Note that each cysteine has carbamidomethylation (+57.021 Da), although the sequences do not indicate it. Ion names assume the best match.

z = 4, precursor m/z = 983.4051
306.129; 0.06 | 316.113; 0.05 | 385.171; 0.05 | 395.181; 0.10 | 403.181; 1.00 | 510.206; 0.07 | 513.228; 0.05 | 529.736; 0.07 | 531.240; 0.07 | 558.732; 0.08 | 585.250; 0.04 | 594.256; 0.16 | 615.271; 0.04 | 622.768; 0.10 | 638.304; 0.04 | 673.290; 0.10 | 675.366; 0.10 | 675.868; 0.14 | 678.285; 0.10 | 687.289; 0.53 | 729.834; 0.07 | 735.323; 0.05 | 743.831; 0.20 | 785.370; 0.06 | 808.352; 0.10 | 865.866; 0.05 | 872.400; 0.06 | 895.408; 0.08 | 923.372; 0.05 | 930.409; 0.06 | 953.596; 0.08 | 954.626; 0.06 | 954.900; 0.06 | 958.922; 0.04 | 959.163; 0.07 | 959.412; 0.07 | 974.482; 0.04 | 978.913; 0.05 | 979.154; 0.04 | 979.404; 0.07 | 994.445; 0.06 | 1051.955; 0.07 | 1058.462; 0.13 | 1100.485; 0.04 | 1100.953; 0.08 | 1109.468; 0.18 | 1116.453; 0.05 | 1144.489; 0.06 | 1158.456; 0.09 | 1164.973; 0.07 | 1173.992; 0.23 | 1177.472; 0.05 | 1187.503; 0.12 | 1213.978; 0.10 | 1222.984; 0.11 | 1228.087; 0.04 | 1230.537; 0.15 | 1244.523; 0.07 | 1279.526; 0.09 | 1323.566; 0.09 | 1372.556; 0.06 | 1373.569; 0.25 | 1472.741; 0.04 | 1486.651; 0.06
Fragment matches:
403.181,y4
687.289,b12(2+)
1373.569,b12
1173.992,y21-H3PO4(2+)
743.831,b13(2+)
1109.468,y20-H3PO4(2+)
594.256,b10(2+)
1230.537,y22-H3PO4(2+)
1058.462,b9
1187.503,b10
1222.984,y21(2+)
395.181,b3
678.285,b12-H2O(2+)
622.768,b11(2+)
808.352,b14(2+)
1213.978,y21-H2O(2+)
1158.456,y20(2+)
1279.526,y22(2+)
1323.566,y24-H3PO4(2+)
895.408,y16(2+)
1100.953,y19(2+)
979.404,p-NH3(4+) M+1
531.240,y5
529.736,b9(2+)
510.206,b4
1244.523,b11
1051.955,y19-H3PO4(2+)
994.445,y18-H3PO4(2+)
1372.556,y24(2+)
306.129,y3
785.370,b6
872.400,b7
1486.651,b13
978.913,y17(2+)
316.113,internal-GEE
513.228,y5-H2O
865.866,b15(2+)
385.171,y4-H2O
735.323,b13-NH3(2+)
923.372,b16(2+)
979.154,p-NH3(4+)
638.304,b5
585.250,b10-H2O(2+)
974.482,y9
Likeliest peptide: WAHDKFSGEEGEIEDDES(+79.97)GTENREEKDSLQPSAE
ID confidence: moderate, 70%
Competing matches: WAHDKFSGEEGEIEDDESGTENREEKDS(+79.97)LQPSAE (very low, 20%); WAHDKFSGEEGEIEDDESGT(+79.97)ENREEKDSLQPSAE (very low, 5%)
The fragments leave the site open.
Species: Mus musculus

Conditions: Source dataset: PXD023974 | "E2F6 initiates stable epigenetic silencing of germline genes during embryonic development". The sample was taken from Mus musculus. Conditions of this sample: strain: E14TG2a embryonic stem cells; material: nuclear extract; genotype: control (no tagged E2F6); treatment: anti-HA immunoprecipitation. The mass spectrometer used for acquisition was Q Exactive Plus.